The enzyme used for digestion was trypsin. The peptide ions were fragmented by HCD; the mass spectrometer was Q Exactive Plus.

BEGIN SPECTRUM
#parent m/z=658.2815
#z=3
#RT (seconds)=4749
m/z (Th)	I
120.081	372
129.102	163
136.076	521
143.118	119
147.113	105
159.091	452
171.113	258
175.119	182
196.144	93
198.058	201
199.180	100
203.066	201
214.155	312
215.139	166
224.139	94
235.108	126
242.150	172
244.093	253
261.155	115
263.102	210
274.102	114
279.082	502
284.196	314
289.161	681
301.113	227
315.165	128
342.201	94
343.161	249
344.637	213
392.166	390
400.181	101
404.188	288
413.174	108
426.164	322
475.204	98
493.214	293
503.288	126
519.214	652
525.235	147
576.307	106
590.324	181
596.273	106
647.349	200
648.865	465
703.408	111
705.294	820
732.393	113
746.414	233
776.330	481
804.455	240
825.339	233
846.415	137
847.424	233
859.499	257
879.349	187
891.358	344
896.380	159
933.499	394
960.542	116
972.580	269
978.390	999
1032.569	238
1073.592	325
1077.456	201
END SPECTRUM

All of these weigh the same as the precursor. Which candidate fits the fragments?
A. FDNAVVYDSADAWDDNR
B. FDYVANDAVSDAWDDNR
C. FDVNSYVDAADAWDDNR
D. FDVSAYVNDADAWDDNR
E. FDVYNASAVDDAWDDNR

B, peptide FDYVANDAVSDAWDDNR.

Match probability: 99%
Peak assignments: y1 175.119, y2 289.161, y3 404.188, y4 519.214, y5 705.294, y6 776.330, y7 891.358, y8 978.390, y9 1077.456, b2 263.102, b3 426.164, b4 525.235, b5 596.273, b7 825.339, b8 896.380, y5-17(2+) 344.637, b8-17 879.349, a2 235.108, int. VA-28 143.118, int. VA 171.113, int. SD 203.066, int. SDA 274.102, int. AND 301.113, int. VAND 400.181, imm. F 120.081, imm. Y 136.076, imm. W 159.091